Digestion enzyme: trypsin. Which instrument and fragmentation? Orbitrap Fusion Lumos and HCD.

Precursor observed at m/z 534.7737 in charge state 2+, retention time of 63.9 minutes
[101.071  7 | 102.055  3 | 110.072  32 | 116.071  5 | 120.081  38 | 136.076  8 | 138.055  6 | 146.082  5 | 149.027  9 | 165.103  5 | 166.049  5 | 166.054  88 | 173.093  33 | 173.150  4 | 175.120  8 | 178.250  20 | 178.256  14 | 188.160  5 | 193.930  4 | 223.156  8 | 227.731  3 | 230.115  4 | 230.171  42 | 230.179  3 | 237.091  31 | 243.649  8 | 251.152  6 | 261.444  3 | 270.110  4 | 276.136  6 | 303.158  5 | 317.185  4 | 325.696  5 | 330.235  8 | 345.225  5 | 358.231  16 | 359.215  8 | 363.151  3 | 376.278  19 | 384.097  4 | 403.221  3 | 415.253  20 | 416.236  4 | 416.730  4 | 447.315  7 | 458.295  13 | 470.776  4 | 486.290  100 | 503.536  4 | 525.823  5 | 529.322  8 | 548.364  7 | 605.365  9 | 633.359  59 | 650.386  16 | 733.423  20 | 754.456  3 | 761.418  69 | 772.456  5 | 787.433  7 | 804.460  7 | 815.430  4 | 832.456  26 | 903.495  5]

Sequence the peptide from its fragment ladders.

Precursor: m/z 534.7737; charge: 2+; neutral mass: 1067.533 Da.

b ions read from the N-terminal end; the starting point is a proton (1.007):
b1 358.231: +357.224 = Q with the terminal +229.16
b2 415.253: +57.022 = G
b3 486.290: +71.037 = A
b4 633.359: +147.069 = F
b5 761.418: +128.059 = Q
b6 832.456: +71.038 = A
b7 903.495: +71.039 = A
From: last b ion; to: whole peptide (MH+ - H2O); difference: 147.03 = M(+15.99)

Sequence matched: (+229.16)-QGAFQAAM(+15.99) (theoretical mass 1067.527 Da).

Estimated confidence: secure
Labelled peaks:
y1	166.05
y2	237.09
b1	358.23
b2	415.25
b3	486.29
b4	633.36
b5	761.42
b6	832.46
b7	903.50
y1-CH4SO	102.06
y2-CH4SO	173.09
b6-NH3	815.43
a1	330.24
a3	458.30
a4	605.37
a5	733.42
a6	804.46
int. FQ	276.14
immonium Q	101.07
immonium F	120.08
intact tag	230.17